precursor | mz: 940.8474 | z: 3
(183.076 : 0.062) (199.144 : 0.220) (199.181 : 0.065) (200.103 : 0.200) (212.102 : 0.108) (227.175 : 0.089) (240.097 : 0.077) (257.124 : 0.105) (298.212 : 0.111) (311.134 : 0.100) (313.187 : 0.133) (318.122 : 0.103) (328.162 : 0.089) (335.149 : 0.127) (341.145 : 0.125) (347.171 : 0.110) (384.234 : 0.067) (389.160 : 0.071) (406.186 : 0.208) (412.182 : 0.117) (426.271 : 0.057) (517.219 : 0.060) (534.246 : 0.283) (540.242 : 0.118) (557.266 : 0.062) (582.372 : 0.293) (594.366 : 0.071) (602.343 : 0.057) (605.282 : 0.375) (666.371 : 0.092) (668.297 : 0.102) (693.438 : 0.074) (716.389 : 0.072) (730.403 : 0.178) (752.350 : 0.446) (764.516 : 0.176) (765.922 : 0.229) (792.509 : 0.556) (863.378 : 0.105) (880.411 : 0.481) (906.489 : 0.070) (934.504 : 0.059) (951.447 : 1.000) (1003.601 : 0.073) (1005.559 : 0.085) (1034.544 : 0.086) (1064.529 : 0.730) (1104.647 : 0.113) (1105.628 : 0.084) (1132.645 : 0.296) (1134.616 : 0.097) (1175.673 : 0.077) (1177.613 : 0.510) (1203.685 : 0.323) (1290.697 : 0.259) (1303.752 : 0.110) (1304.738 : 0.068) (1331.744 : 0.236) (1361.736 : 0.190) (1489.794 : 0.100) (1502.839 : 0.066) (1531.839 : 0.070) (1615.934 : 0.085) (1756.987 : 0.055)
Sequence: VVVQRPLPNEAQQALLLAQFAQAC(cam)R (confident)
Molecular formula: C124H206N38O35S
Cleavages seen: 20 of 24
Source protein: Pumilio-repeat, RNA-binding protein (LMXM_11_0470, E9ANJ3)
Order not fixed by the main ion series: P6-L7, P8-N9, C24-R25
Annotated peaks: 199.144 b2, 199.181 LL-CO internal, 200.103 AQ internal, 212.102 PN internal, 227.175 LL internal, 257.124 QQ internal, 298.212 b3, 313.187 QAL internal, 318.122 y2-NH3, 328.162 AQQ internal, 335.149 y2, 341.145 PNE internal, 347.171 AQF internal, 384.234 VQR internal, 389.160 y3-NH3, 406.186 y3, 412.182 PNEA internal, 426.271 b4, 517.219 y4-NH3, 534.246 y4, 540.242 PNEAQ internal, 582.372 b5, 602.343 b11++, 605.282 y5, 666.371 b12++, 668.297 PNEAQQ internal, 730.403 b13++, 752.350 y6, 764.516 a7, 765.922 b14++, 792.509 b7, 863.378 y7-NH3, 880.411 y7, 951.447 y8, 1003.601 b9, 1064.529 y9, 1104.647 a10, 1132.645 b10, 1177.613 y10, 1203.685 b11, 1290.697 y11, 1303.752 a12, 1331.744 b12, 1361.736 y12, 1489.794 y13

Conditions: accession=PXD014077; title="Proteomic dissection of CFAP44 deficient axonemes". Sample source (organism): Leishmania mexicana MHOM/GT/2001/U1103. Sample details: strain: MHOM/GT/2001/U1103 Cas9 T7; material: flagellar skeletons (axonemes) of promastigotes; genotype: parental (Cas9 T7); extract: detergent- and salt-insoluble flagellar skeleton fraction. The digestion used trypsin. Setup: Q Exactive, HCD.